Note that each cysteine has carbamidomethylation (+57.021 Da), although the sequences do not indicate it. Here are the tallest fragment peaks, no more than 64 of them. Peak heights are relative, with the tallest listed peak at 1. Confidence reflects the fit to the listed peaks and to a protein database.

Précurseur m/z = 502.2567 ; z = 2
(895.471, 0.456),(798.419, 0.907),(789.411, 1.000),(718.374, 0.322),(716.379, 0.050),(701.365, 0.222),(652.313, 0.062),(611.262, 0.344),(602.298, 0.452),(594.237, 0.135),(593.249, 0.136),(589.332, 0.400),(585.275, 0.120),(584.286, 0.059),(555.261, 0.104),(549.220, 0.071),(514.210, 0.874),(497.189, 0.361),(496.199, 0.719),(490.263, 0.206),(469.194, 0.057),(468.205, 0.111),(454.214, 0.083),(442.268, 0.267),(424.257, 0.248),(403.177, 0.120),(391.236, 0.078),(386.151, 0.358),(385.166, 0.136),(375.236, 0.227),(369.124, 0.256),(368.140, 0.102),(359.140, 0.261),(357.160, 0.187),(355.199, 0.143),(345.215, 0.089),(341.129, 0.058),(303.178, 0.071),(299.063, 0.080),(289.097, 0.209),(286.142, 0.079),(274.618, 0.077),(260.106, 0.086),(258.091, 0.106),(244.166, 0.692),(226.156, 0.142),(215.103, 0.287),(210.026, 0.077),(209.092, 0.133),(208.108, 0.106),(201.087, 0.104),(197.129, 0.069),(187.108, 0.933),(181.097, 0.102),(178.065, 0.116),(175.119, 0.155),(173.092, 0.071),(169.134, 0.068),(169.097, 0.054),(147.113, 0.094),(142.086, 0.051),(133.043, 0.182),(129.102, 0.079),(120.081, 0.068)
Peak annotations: y1 at 175.119 | y3 at 375.236 | y4 at 490.263 | y5 at 589.332 | y6 at 718.374 | y7 at 789.411 | b2 at 215.103 | b3 at 286.142 | b6-H2O at 611.262 | a2 at 187.108
Top hit: VDAEVDVTR - near certain, 99%
Theoretical neutral mass: 1002.4982 Da; Error: +0.7 ppm; Intensity explained: 28%; Bonds covered: 6 of 8; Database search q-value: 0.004; From protein: Parafibromin (Cdc73, Q8JZM7); Location: 214-222; Taxon: Mus musculus; Precursor neutral mass: 1002.499 Da; Stretches of unproven order: V1-D2, V7-T8

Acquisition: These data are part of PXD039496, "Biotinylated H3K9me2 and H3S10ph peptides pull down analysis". The sample material stems from Mus musculus. Protease: trypsin. Instrument | Orbitrap Fusion Lumos. Multiply charged fragments may be listed at their singly charged m/z, since the data were charge-deconvoluted.